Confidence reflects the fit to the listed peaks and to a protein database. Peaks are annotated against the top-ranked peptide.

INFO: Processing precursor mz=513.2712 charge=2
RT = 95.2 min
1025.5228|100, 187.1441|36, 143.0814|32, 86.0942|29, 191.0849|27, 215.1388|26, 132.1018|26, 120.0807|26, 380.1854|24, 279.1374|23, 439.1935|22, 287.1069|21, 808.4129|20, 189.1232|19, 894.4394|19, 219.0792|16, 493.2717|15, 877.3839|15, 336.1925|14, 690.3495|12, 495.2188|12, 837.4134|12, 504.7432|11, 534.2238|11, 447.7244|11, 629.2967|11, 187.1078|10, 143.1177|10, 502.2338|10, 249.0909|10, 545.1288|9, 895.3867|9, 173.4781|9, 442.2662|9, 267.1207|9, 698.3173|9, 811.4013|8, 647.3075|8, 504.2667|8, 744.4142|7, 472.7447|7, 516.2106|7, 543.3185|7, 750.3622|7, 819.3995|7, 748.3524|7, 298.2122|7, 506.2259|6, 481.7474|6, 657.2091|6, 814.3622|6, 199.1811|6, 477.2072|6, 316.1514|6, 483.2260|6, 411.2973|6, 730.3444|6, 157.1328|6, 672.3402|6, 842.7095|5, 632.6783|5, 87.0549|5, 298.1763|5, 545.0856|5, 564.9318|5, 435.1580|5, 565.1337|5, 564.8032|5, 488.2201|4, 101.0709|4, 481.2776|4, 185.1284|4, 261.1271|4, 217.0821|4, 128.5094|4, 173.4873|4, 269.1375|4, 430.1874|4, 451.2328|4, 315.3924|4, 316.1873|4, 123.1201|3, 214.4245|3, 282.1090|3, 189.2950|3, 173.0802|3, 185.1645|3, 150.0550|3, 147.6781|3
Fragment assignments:
- y1, 132.10
- y2, 189.12
- y3, 336.19
- y4, 483.23
- y6, 698.32
- y7, 811.40
- b2, 215.14
- b4, 442.27
- b5, 543.32
- b6, 690.35
- b7, 837.41
- b8, 894.44
- b6-18, 672.34
- b7-18, 819.40
- a2, 187.14
- precursor-18^2, 504.27
- imm. L/I, 86.09
- imm. N, 87.05
- imm. F, 120.08
Call: TLLNTM(ox)FGL
Confidence in the match: firm
Modifications: oxidation on M6
Calculated mass: 1024.5263 Da
Error: +1.5 ppm
Share of listed intensity explained: 30%
Cleavages seen: 7 of 8
Protein: Up-regulator of cell proliferation (URGCP, Q8TCY9)
Protein positions: 707-715
Species: Homo sapiens
Neutral mass: 1024.528 Da
Further peaks fit a co-eluting peptide: SMTDVLTM(ox)L (2+), giving b2 219.08, y2 279.14, y3 380.19, y4 493.27, b5 534.22, b6 647.31, b7 748.35, y7 808.41, b8 895.39

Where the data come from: The sample is from Homo sapiens. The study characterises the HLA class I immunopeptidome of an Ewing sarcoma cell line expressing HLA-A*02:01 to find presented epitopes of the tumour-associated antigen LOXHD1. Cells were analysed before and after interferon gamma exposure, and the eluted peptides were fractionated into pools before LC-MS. Conditions of this sample: run type: fraction series; strain: SK-N-MC expressing HLA-A*02:01; material: cells; health: Ewing sarcoma; treatment: untreated; extract: HLA class I peptides (bb7.2 immunoprecipitation); fraction: 9. The analysis was done without digesting the sample with a protease. Data were collected on Orbitrap Fusion.